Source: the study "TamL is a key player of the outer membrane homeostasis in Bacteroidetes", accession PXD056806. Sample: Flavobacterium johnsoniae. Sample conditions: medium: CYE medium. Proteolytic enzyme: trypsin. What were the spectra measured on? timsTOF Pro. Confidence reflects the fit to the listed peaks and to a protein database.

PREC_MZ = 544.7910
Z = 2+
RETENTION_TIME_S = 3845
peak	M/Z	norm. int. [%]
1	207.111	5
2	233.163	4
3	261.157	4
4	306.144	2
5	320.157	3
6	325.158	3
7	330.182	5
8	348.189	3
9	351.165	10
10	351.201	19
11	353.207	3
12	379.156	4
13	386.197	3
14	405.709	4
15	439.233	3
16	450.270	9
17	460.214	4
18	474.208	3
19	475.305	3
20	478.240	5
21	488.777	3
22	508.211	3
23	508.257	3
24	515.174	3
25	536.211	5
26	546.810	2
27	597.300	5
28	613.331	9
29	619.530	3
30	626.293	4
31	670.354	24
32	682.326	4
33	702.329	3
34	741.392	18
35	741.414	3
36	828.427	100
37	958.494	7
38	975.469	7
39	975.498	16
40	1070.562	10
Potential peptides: {"LFSAGYVFGK": "99%"}
Modified residues: none; Monoisotopic mass: 1087.5702 Da; Error: -2.6 ppm; Bonds covered: 7 of 9; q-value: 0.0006; Source protein: Type IX secretion system membrane protein, PorP/SprF family (SAMN05444388_101236, A0A1M5G4C5); Taxon: Flavobacterium johnsoniae; Residues whose order the peaks leave open: F8-K10
Ions assigned: 233.163 a2 | 261.157 b2 | 306.144 internal FSA | 320.157 internal GYV | 330.182 b3-H2O | 348.189 b3 | 351.201 y3 | 405.709 y8-H2O^2+ | 450.270 y4 | 613.331 y5 | 670.354 y6 | 741.392 y7 | 828.427 y8 | 975.498 y9